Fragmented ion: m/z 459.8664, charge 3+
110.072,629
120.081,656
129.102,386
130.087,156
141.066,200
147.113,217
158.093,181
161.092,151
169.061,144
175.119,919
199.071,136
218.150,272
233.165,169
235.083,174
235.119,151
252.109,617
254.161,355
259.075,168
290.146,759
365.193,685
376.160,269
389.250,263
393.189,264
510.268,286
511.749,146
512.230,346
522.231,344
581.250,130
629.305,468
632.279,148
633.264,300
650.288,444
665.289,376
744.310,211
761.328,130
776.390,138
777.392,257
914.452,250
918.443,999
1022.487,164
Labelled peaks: y1 = 175.119, y2 = 393.189, y3 = 522.231, y4 = 650.288, y9 2+ = 632.279, b2 = 252.109, b3 = 365.193, b4 = 512.230, y1-NH3 = 158.093, y2-NH3 = 376.160, y4-NH3 = 633.264, y5-H2O = 761.328, b2-NH3 = 235.083, b5-H2O = 581.250, imm(H) = 110.072
Candidate: NHLM(ox)SEQEW(diox)R
Est. probability: 90%
Modified residues: oxidation on M4 and dioxidation on W9 | Molecular formula: C56H84N18O21S | Matched intensity: 43% | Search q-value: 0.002 | Observed mass: 1376.577 Da | Residues whose order the peaks leave open: S5-E6

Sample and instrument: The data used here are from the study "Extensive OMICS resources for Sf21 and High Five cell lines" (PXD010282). Species in the dataset: Spodoptera frugiperda and Trichoplusia ni. The protein sample was treated with trypsin for digestion. Fragment peaks have been charge-reduced to 1+ wherever their charge could be determined.